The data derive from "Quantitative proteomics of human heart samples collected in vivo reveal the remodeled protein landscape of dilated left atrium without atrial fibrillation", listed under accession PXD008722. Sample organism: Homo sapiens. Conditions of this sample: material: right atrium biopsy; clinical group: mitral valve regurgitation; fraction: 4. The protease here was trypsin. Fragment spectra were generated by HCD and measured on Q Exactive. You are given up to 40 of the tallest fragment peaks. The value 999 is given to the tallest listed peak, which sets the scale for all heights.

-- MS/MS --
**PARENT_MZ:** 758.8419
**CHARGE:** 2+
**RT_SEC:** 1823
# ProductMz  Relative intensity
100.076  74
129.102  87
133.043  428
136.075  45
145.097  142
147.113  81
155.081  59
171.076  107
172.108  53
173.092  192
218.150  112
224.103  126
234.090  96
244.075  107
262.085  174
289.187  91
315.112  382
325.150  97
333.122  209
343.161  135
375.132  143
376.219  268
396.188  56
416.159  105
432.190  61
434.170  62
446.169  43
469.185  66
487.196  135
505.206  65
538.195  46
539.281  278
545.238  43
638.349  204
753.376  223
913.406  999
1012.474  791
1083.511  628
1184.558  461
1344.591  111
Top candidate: ATC[Carbamidomethyl]TAVC[Carbamidomethyl]DVYSAAK
Assignment confidence: high
PTMs: carbamidomethylation on C3 and carbamidomethylation on C7
Mass error: -0.3 ppm
Bond coverage: 12 of 13
Source protein: Perilipin-5 (PLIN5, Q00G26)
Position in protein: 34-47
Precursor neutral mass: 1515.669 Da
Stretches of unproven order: A1-T2
Matched peaks:
| m/z | ion |
|---|---|
| 147.113 | y1 |
| 218.150 | y2 |
| 289.187 | y3 |
| 376.219 | y4 |
| 539.281 | y5 |
| 638.349 | y6 |
| 753.376 | y7 |
| 913.406 | y8 |
| 1012.474 | y9 |
| 1083.511 | y10 |
| 1184.558 | y11 |
| 1344.591 | y12 |
| 173.092 | b2 |
| 333.122 | b3 |
| 434.170 | b4 |
| 505.206 | b5 |
| 129.102 | y1-H2O |
| 155.081 | b2-H2O |
| 315.112 | b3-H2O |
| 416.159 | b4-H2O |
| 487.196 | b5-H2O |
| 145.097 | a2 |
| 234.090 | internal-TC[Carbamidomethyl]-CO |
| 244.075 | internal-TC[Carbamidomethyl]-H2O |
| 262.085 | internal-TC[Carbamidomethyl] |
| 375.132 | internal-VC[Carbamidomethyl]D |
| 432.190 | internal-C[Carbamidomethyl]TAV |
| 446.169 | internal-AVC[Carbamidomethyl]D |
| 538.195 | internal-C[Carbamidomethyl]DVY |
| 133.043 | imm C(cam) |
| 136.075 | imm Y |